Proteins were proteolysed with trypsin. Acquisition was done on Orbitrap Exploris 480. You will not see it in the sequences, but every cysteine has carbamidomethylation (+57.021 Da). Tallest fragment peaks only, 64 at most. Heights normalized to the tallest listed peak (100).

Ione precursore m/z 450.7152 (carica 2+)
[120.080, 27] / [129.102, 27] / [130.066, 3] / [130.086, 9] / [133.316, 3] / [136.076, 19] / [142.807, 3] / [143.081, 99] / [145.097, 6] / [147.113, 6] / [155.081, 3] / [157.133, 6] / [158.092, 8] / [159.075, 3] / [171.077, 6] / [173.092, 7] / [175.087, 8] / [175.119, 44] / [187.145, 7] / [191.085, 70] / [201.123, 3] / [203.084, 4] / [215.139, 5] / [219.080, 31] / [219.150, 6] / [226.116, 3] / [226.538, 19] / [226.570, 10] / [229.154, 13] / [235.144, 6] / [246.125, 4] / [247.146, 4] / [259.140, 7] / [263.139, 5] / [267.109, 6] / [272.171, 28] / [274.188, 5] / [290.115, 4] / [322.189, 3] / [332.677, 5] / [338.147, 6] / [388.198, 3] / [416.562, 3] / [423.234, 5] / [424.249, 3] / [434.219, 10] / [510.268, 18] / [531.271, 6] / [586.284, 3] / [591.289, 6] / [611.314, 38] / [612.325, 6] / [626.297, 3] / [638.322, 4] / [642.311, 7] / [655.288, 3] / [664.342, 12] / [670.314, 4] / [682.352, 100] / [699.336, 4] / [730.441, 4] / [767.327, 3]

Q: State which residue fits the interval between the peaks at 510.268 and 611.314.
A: The match is threonine (T): gap 101.046, residue mass 101.048.

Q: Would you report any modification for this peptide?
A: None.

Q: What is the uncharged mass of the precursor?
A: In daltons, 899.416, from (m/z − 1.00728) × 2.

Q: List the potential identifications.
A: SMATSFTR
Assignment confidence: 0.99

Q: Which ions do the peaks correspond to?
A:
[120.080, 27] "imm F" / [129.102, 27] "?" / [130.066, 3] "?" / [130.086, 9] "?" / [133.316, 3] "?" / [136.076, 19] "?" / [142.807, 3] "?" / [143.081, 99] "?" / [145.097, 6] "int. AT-CO" / [147.113, 6] "?" / [155.081, 3] "int. AT-H2O" / [157.133, 6] "?" / [158.092, 8] "y1-NH3" / [159.075, 3] "?" / [171.077, 6] "?" / [173.092, 7] "int. AT" / [175.087, 8] "?" / [175.119, 44] "y1" / [187.145, 7] "?" / [191.085, 70] "a2" / [201.123, 3] "?" / [203.084, 4] "int. MA" / [215.139, 5] "?" / [219.080, 31] "b2" / [219.150, 6] "?" / [226.116, 3] "?" / [226.538, 19] "?" / [226.570, 10] "?" / [229.154, 13] "?" / [235.144, 6] "?" / [246.125, 4] "?" / [247.146, 4] "?" / [259.140, 7] "y2-NH3" / [263.139, 5] "?" / [267.109, 6] "?" / [272.171, 28] "?" / [274.188, 5] "?" / [290.115, 4] "b3" / [322.189, 3] "?" / [332.677, 5] "y6-H2O 2+" / [338.147, 6] "?" / [388.198, 3] "?" / [416.562, 3] "?" / [423.234, 5] "y3" / [424.249, 3] "?" / [434.219, 10] "?" / [510.268, 18] "y4" / [531.271, 6] "?" / [586.284, 3] "?" / [591.289, 6] "?" / [611.314, 38] "y5" / [612.325, 6] "?" / [626.297, 3] "?" / [638.322, 4] "?" / [642.311, 7] "?" / [655.288, 3] "?" / [664.342, 12] "y6-H2O" / [670.314, 4] "?" / [682.352, 100] "y6" / [699.336, 4] "?" / [730.441, 4] "?" / [767.327, 3] "?"

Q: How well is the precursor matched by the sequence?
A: We calculate m/z 450.7158, so the error is -1.4 ppm.

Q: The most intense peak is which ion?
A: m/z 682.352 represents y6, namely the last 6 residues (ATSFTR), charge 1+.

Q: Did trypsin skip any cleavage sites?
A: No missed cleavages.